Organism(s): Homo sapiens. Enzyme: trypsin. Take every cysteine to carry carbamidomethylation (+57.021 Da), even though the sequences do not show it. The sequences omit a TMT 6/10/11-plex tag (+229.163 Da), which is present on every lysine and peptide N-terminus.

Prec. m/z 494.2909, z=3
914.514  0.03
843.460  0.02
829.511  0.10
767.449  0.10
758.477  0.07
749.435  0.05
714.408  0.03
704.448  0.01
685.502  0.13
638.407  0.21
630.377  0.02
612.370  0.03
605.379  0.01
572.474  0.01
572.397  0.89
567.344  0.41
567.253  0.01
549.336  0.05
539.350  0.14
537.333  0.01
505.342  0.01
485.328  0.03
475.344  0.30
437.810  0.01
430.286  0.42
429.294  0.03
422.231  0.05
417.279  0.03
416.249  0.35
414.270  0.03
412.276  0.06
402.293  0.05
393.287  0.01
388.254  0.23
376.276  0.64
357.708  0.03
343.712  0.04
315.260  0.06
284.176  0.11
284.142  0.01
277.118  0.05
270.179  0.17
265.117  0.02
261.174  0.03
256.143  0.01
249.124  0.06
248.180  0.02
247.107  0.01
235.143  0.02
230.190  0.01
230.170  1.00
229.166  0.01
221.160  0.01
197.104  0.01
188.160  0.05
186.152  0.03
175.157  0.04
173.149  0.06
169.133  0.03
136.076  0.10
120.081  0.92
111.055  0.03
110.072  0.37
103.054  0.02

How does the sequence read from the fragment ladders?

Taking the precursor at m/z 494.2909 with its charge of 3+, we get a neutral mass of 1479.851 Da.

For the y series, read from the C-terminus and start from water plus a proton (19.018):
y1 376.276: +357.258 = K(+229.16)
y2 475.344: +99.068 = V
y3 638.407: +163.063 = Y
y4 767.449: +129.042 = E
y5 914.514: +147.065 = F
Last y -> MH+ (whole peptide): 566.34 = a gap of unknown composition

b series | from N-terminus | start H+ (1.007):
b2 430.286: +429.279 = a gap consistent with L/I + S, or T + V, after taking off the terminal +229.16
b3 567.344: +137.058 = H
b4 714.408: +147.064 = F
b5 843.460: +129.052 = E
Spacing between the final b ion and MH+ minus water: 619.39 = a gap of unknown composition

Reading, N- to C-terminus: [429.279 Da]HFEYVK (unresolved stretches are given as masses).

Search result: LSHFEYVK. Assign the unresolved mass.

- [+229.1629]-LS: calculated 429.279, observed 429.279
Total: 1479.849 Da calculated, 1479.851 Da from the precursor.

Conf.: 99%
Explained peaks: 376.276 -> y1 | 475.344 -> y2 | 638.407 -> y3 | 767.449 -> y4 | 914.514 -> y5 | 430.286 -> b2 | 567.344 -> b3 | 284.176 -> b3++ | 714.408 -> b4 | 357.708 -> b4++ | 843.460 -> b5 | 422.231 -> b5++ | 749.435 -> y4-H2O | 412.276 -> b2-H2O | 549.336 -> b3-H2O | 315.260 -> a1 | 402.293 -> a2 | 539.350 -> a3 | 249.124 -> internal FE-CO | 277.118 -> internal FE | 110.072 -> imm. H | 120.081 -> imm. F | 136.076 -> imm. Y | 230.170 -> tag ion